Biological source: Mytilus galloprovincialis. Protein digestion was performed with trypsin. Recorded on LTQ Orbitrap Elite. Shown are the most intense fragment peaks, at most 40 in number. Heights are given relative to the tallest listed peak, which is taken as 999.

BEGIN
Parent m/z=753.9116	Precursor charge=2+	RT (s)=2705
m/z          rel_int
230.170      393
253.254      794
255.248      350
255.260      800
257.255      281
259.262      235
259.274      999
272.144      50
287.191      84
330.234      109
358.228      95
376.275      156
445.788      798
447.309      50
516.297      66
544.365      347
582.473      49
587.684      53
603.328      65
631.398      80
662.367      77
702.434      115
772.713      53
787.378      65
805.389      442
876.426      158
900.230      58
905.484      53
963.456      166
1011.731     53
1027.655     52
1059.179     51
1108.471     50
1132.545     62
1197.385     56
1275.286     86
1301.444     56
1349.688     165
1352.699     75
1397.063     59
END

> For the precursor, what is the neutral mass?
M = (m/z − 1.00728) × 2 = 1505.809 Da.

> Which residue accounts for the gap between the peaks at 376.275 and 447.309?
They sit 71.034 apart, and that matches alanine (A) (residue mass 71.037).

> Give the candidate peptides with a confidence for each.
[+229.1629]-GASASSDASPAK[+229.1629], near certain

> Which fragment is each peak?
y1 = 376.28 | y2 = 447.31 | y3 = 544.37 | y4 = 631.40 | y5 = 702.43 | b1 = 287.19 | b2 = 358.23 | b4 = 516.30 | b5 = 603.33 | b7 = 805.39 | b8 = 876.43 | b9 = 963.46 | b7-H2O = 787.38 | a2 = 330.23 | tag ion = 230.17

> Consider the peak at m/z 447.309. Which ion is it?
The ion observed at m/z 447.309 is y2. It represents the last 2 residues (AK), charge 1+.

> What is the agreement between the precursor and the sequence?
Expected m/z 753.9118; deviation -0.3 ppm.

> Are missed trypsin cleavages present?
No.